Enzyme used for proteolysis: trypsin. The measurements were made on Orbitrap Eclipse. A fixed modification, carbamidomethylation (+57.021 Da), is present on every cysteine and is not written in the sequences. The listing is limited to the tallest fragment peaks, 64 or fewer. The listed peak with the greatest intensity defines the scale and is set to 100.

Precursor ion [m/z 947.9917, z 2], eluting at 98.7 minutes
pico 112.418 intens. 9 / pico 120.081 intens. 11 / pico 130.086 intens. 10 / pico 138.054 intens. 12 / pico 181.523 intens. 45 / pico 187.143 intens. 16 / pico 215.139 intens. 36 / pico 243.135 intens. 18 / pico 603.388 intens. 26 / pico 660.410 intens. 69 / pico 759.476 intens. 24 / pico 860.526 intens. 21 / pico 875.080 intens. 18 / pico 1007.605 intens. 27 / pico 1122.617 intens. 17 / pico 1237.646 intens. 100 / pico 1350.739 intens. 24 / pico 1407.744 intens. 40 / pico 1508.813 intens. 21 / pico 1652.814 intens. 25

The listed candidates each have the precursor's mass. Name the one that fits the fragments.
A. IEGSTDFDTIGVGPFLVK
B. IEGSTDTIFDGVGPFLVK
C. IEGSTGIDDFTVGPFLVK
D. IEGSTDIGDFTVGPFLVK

Answer C: IEGSTGIDDFTVGPFLVK. The counts of b and y ions that match are 6 for A, 6 for B, 11 for C and 9 for D.

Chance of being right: 0.99
Identified fragments:
F immonium	120.081
y1-17	130.086
a2	215.139
b2	243.135
y5	603.388
y6	660.410
y7	759.476
y8	860.526
y9	1007.605
y10	1122.617
y11	1237.646
y12	1350.739
y13	1407.744
y14	1508.813